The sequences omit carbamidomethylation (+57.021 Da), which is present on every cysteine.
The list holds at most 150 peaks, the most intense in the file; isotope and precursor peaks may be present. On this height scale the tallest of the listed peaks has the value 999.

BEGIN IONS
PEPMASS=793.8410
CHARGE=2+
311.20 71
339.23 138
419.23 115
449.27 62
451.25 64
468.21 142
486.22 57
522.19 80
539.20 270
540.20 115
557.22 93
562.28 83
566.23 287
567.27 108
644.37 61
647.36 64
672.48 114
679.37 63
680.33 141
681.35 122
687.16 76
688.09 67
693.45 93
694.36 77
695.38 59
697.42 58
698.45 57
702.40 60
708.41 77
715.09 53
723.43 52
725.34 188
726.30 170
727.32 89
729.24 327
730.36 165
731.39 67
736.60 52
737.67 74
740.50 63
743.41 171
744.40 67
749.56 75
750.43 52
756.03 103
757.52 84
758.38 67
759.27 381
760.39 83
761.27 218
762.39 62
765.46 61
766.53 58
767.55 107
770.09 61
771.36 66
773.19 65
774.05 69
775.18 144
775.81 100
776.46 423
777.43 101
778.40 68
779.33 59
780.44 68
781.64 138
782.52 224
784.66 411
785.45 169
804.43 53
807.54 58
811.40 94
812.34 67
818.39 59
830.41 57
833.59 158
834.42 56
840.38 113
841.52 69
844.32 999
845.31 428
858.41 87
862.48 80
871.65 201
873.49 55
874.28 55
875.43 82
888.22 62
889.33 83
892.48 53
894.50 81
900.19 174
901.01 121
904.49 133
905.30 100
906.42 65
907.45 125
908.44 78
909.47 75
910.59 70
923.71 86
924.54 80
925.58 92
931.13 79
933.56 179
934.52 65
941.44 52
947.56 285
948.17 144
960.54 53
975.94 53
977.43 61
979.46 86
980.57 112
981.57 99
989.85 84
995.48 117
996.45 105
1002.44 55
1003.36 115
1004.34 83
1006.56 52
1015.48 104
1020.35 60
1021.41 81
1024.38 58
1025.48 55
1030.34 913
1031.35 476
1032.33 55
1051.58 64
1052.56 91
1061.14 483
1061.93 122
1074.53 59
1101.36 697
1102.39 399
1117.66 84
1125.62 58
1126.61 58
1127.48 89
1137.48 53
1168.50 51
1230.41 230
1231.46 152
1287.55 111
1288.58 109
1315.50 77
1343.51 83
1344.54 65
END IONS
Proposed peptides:
1) ENLEAWDYFEDR - 99%
Calculated monoisotopic mass: 1585.6685 Da; Order not fixed by the main ion series: E1-N2, E10-R12
Marked peaks: 419.23 -> y3 | 468.21 -> b4-H2O | 486.22 -> b4 | 539.20 -> b5-H2O | 557.22 -> b5 | 566.23 -> y4 | 567.27 -> y4 iso1 | 725.34 -> b6-H2O | 729.24 -> y5 | 730.36 -> y5 iso1 | 743.41 -> b6 | 744.40 -> b6 iso1 | 784.66 -> parent-H2O++ | 840.38 -> b7-H2O | 841.52 -> b7-H2O iso1 | 844.32 -> y6 | 845.31 -> y6 iso1 | 858.41 -> b7 | 1003.36 -> b8-H2O | 1021.41 -> b8 | 1030.34 -> y7 | 1031.35 -> y7 iso1 | 1101.36 -> y8 | 1102.39 -> y8 iso1 | 1168.50 -> b9 | 1230.41 -> y9 | 1231.46 -> y9 iso1 | 1343.51 -> y10 | 1344.54 -> y10 iso1

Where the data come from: In terms of species, the sample is from Magallana gigas. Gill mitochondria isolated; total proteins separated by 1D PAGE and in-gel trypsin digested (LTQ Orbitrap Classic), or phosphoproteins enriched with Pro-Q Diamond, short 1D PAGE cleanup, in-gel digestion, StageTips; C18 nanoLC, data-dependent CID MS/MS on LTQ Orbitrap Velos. Sample conditions: material: gill mitochondria; extract: phosphoprotein-enriched mitochondrial proteins. Proteolysis: trypsin. Fragment tolerance: 0.5 m/z.